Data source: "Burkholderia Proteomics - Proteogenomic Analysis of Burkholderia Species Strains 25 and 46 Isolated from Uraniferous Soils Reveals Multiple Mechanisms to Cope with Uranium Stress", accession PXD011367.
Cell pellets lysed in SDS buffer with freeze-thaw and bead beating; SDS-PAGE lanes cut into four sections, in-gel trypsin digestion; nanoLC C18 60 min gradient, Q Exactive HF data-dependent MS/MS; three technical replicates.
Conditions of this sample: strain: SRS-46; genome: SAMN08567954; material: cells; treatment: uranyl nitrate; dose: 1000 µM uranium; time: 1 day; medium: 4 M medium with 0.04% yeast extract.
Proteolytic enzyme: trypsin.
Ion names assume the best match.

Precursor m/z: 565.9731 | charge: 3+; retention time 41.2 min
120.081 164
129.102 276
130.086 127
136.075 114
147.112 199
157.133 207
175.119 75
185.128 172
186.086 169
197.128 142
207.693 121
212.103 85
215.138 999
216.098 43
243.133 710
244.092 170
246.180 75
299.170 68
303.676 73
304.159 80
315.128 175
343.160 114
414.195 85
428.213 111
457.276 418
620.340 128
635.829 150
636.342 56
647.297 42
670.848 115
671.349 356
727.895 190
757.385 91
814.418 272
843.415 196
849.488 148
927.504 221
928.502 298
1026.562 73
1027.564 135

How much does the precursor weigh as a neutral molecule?
Subtract 1.00728 from the m/z and multiply the result by 3: 1694.897 Da.

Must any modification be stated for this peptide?
The answer is no.

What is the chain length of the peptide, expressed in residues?
Residues: 15.

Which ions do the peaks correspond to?
y1-H2O+ 129.102
y1-NH3+ 130.086
imm Y 136.075
y1+ 147.112
IA-CO internal 157.133
IA internal 185.128
AN internal 186.086
PN internal 212.103
a2+ 215.138
NE-CO internal 216.098
b2+ 243.133
NE internal 244.092
y2+ 246.180
IAN internal 299.170
ANE internal 315.128
NEV internal 343.160
ANEV internal 414.195
EIAN internal 428.213
y4+ 457.276
y5+ 620.340
y12++ 670.848
y7+ 814.418
y8+ 927.504
y9+ 1026.562

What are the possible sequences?
LEIANEVLGHYPNVK
Conf.: 99%

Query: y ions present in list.
y1, y2, y4, y5, y7, y8, y9 and y12.

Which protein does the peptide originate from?
Phosphopantetheine adenylyltransferase (coaD, A0A1R1J5T7, Burkholderia ubonensis), residues 51 to 65.

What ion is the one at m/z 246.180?
m/z 246.180 corresponds to y2+, i.e. the last 2 residues (VK), charge 1+.